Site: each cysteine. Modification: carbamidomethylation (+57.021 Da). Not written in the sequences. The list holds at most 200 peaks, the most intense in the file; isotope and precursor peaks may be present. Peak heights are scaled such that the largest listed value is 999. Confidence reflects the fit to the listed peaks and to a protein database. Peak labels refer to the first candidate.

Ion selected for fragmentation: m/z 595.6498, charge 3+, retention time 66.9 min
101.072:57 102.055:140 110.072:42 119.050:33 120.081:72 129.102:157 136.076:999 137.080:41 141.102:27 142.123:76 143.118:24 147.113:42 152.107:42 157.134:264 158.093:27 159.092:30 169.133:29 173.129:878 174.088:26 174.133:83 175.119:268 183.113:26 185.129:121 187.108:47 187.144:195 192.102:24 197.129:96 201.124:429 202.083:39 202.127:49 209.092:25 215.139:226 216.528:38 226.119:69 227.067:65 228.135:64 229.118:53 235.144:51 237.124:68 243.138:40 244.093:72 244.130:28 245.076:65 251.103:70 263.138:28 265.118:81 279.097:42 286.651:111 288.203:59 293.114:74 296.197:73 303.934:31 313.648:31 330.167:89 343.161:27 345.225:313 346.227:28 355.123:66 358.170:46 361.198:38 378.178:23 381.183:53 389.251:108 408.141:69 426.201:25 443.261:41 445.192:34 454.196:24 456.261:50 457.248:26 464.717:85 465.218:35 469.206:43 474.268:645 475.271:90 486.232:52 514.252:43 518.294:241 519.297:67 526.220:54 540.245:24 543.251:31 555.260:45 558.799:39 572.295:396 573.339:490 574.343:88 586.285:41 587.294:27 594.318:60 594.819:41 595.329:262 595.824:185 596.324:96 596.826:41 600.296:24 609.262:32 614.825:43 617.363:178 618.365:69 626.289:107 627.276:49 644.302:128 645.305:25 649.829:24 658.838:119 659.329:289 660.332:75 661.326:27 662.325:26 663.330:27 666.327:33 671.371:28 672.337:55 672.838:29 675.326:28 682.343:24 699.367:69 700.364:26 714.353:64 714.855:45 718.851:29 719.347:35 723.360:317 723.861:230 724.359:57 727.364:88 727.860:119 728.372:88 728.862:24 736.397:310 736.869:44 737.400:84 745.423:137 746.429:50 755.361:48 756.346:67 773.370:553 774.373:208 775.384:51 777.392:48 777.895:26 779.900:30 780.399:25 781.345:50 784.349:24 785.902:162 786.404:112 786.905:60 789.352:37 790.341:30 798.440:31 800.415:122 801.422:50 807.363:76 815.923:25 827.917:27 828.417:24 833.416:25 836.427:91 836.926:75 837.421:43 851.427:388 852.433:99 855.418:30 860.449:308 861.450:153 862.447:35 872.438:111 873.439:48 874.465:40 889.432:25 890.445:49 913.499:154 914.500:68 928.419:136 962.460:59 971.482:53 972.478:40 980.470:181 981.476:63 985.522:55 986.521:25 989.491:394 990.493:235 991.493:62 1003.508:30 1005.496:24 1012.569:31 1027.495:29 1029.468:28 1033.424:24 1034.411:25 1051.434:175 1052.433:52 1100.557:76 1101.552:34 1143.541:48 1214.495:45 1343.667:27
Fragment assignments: y1 (175.119), y2 (361.198), y4 (572.295), y4++ (286.651), y5 (659.329), y5++ (330.167), y6 (773.370), y7 (872.438), y8 (985.522), y9 (1100.557), y10++ (614.825), y11 (1343.667), y11++ (672.337), y13++ (785.902), y14++ (836.427), b2 (215.139), b7 (800.415), b8 (913.499), b9 (1012.569), y1-NH3 (158.093), y6-H2O (755.361), y6-NH3 (756.346), y7-NH3 (855.418), y11-H2O++ (663.330), y12-H2O++ (727.364), y12-NH3++ (727.860), y13-NH3++ (777.392), y14-NH3++ (827.917), b2-H2O (197.129), b3-H2O (296.197), a2 (187.144), int(VQD) (343.161), imm Q (101.072), imm W (159.092), y5 iso1 (660.332), y11++ iso1 (672.838), y6 iso1 (774.373), y6 iso2 (775.384), y13-NH3++ iso1 (777.895), y13++ iso1 (786.404), y13++ iso2 (786.905), b7 iso1 (801.422), y14-NH3++ iso1 (828.417), y14++ iso1 (836.926), y14++ iso2 (837.421), y7 iso1 (873.439), b8 iso1 (914.500), y8 iso1 (986.521), y9 iso1 (1101.552)
First choice: LTVQDKDLVNSPNWR
Match confidence: 99%
Runners-up: none close
Mods: none
Chemical formula: C78H125N23O25
Intensity explained: 25%
Cleavages seen: 12 of 14
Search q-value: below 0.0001
Protein match: Desmocollin-2 (Dsc2, P55292)
Protein positions: 376-390
Protein's organism: Mus musculus
Measured neutral mass: 1783.928 Da
Order taken from the database: V3-Q4, P12-N13
Probable second peptide in the scan: NKDQGTYEDYVEGLR (3+), giving y2 (288.203), y3 (345.225), b3 (358.170), y4 (474.268), b4 (486.232), b5 (543.251), y5 (573.339), b6 (644.302), y6 (736.397), b7 (807.363), y7 (851.427), y8 (980.470), b9 (1051.434), b10 (1214.495)

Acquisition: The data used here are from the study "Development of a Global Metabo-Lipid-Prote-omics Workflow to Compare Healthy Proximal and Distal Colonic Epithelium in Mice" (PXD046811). Taxon: Mus musculus. Recorded for this sample: genotype: wild type; health: healthy. Enzyme: trypsin. The mass spectrometer used was Q Exactive HF-X, with HCD as the fragmentation method.